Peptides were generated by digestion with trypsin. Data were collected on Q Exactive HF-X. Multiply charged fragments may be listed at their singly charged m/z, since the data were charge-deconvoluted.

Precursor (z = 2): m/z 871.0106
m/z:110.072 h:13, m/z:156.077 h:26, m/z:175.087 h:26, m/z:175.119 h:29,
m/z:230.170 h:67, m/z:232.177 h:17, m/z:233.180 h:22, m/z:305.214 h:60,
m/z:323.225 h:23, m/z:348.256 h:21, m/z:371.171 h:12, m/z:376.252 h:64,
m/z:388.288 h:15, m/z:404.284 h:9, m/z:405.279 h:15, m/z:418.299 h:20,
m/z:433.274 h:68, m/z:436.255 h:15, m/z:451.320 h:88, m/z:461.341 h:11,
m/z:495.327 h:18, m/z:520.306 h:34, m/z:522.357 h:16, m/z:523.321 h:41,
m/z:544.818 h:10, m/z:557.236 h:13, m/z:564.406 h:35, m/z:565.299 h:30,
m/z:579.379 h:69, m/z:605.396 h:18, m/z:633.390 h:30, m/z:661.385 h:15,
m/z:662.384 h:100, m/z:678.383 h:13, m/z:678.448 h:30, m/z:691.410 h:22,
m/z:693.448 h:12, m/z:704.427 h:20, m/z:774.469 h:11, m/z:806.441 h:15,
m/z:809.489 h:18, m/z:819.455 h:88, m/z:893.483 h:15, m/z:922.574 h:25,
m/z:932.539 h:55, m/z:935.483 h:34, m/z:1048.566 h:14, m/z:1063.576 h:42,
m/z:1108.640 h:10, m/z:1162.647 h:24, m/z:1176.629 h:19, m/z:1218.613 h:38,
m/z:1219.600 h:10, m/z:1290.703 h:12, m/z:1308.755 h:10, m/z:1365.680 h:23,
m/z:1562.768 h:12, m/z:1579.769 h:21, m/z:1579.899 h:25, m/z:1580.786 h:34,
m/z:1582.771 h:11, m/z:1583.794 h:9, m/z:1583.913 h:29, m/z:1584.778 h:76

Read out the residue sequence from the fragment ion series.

A neutral mass of 1740.007 Da follows from the precursor at m/z 871.0106 with charge 2+.

y ions read from the C-terminal end; the starting point is water plus a proton (19.018):
y1 451.320: +432.302 = K(+304.21)
y2 522.357: +71.037 = A
y3 579.379: +57.022 = G
y4 678.448: +99.069 = V
y5 809.489: +131.041 = M
y6 922.574: +113.085 = L/I
y? 1108.640: +186.066 = a gap (could be W, or A + D, or E + G, in either order)
y? 1308.755: +200.115 = a gap (could be L/I + S, or T + V, in either order)
Step from the final y ion to the whole peptide (MH+): 432.26 = Q with the terminal +304.21

For the b series, read from the N-terminus and start from a proton (1.007):
b1 433.274: +432.267 = Q with the terminal +304.21
b2 520.306: +87.032 = S
b3 633.390: +113.084 = L/I
b4 704.427: +71.037 = A
b5 819.455: +115.028 = D
b6 932.539: +113.084 = L/I
b7 1063.576: +131.037 = M
b8 1162.647: +99.071 = V
b? 1290.703: +128.056 = a gap (could be Q, or A + G, in either order)
Interval from the last b ion to the full peptide (MH+ less H2O): 432.30 = K(+304.21)

The assignment is (+304.21)-QSIADLMVGAK(+304.21), and calculation gives its mass as 1740.010 Da. These steps cannot tell L from I.

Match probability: 99%
Peak labels: 305.214: whole tag; 405.279: a1; 433.274: b1; 451.320: y1; 520.306: b2; 522.357: y2; 579.379: y3; 605.396: a3; 633.390: b3; 678.448: y4; 704.427: b4; 809.489: y5; 819.455: b5; 922.574: y6; 932.539: b6; 1063.576: b7; 1108.640: y8; 1162.647: b8; 1290.703: b10; 1308.755: y10